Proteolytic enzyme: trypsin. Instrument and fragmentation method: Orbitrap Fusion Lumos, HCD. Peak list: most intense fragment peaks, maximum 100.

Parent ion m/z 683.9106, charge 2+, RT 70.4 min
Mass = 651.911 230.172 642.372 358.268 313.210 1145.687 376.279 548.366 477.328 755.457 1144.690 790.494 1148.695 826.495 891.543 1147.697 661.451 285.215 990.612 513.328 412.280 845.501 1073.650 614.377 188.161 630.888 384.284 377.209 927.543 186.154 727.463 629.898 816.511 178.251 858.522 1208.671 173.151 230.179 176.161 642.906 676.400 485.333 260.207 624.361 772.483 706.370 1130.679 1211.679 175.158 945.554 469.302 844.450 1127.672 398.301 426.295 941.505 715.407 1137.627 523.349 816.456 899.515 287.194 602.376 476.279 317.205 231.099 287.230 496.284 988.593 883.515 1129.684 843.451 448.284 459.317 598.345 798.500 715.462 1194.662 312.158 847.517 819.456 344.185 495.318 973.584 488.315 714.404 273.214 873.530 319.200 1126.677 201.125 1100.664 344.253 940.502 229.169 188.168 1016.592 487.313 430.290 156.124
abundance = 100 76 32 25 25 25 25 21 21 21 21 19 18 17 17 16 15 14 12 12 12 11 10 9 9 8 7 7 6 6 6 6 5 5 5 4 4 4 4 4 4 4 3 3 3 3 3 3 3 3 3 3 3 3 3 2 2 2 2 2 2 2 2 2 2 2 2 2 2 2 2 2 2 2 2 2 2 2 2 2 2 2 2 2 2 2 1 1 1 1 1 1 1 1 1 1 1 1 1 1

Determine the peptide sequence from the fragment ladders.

The precursor ion at m/z 683.9106 carries charge 2+, so its neutral mass is 1365.807 Da.

Take water plus a proton (19.018) as the start and read the y series from the C-terminus:
y1 376.279: +357.261 = K(+229.16)
y2 477.328: +101.049 = T
y3 548.366: +71.038 = A
y4 661.451: +113.085 = L/I
y5 790.494: +129.043 = E
y6 891.543: +101.049 = T
y7 990.612: +99.069 = V
The last y ion falls 376.20 short of MH+, which corresponds to M(+15.99) with the terminal +229.16

b-ion series, N-terminus onward, starting at 1.007 (a proton):
b1 377.209: +376.202 = M(+15.99) with the terminal +229.16
b2 476.279: +99.070 = V
b4 706.370: +230.091 = a gap that may be E + T, or M + V (this step gives no order)
b5 819.456: +113.086 = L/I
Remaining mass between the last b ion and MH+ - H2O: 529.35 = a gap, not read here

Peptide match [+229.1629]-M[+15.9949]VTELATK[+229.1629]; calc. mass 1365.794 Da. Caveat: nothing in these steps tells L from I.

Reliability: 99%
Peak assignments: {"651.911": "p-CH4SO^2+", "230.172": "whole tag", "642.372": "b4-CH4SO", "358.268": "y1-H2O", "376.279": "y1", "548.366": "y3", "477.328": "y2", "755.457": "b5-CH4SO", "790.494": "y5", "826.495": "b6-CH4SO", "891.543": "y6", "661.451": "y4", "990.612": "y7", "513.328": "b3-CH4SO", "412.280": "b2-CH4SO", "377.209": "b1", "927.543": "b7-CH4SO", "772.483": "y5-H2O", "706.370": "b4", "476.279": "b2", "448.284": "a2", "459.317": "y2-H2O", "819.456": "b5", "973.584": "y7-NH3", "873.530": "y6-H2O"}